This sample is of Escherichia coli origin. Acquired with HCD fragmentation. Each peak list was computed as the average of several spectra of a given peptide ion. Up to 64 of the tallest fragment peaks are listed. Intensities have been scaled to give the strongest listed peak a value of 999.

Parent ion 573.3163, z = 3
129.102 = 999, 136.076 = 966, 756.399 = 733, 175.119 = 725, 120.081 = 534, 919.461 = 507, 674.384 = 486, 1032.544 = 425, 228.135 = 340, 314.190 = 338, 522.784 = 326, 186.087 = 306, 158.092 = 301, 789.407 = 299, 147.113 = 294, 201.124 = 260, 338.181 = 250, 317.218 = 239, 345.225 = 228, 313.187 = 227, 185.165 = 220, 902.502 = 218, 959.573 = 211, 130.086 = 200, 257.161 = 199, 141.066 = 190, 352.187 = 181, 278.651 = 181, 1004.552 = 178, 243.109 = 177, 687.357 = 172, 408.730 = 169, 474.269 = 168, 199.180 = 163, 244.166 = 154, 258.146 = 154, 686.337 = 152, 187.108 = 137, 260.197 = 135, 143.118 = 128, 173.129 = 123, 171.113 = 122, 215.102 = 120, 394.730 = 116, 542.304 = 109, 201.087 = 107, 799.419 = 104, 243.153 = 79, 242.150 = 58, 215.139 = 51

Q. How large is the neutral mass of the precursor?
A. The m/z less the proton mass (1.00728), all multiplied by 3, is 1716.927 Da.

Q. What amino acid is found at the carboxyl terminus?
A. Residue: arginine (R).

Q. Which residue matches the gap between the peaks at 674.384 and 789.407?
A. Gap: 115.023 | Match: aspartate (D) | Residue mass: 115.027

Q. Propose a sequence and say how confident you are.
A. RRGGEFIIDTVEAVR
ID confidence: 99%

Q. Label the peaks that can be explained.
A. 175.12 (y1) | 120.08 (immonium F) | 674.38 (y6) | 522.78 (b9^2) | 158.09 (y1-NH3) | 789.41 (y7) | 345.23 (y3) | 902.50 (y8) | 257.16 (y2-NH3) | 352.19 (b6^2) | 278.65 (b5^2) | 687.36 (b12^2) | 408.73 (b7^2) | 474.27 (y4) | 686.34 (b6-NH3) | 799.42 (b7-NH3)

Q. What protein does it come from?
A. Protein-L-isoaspartate O-methyltransferase (pcm, P0A7A5), residues 184 to 198.

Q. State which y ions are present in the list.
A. y1, y3, y4, y6, y7 and y8.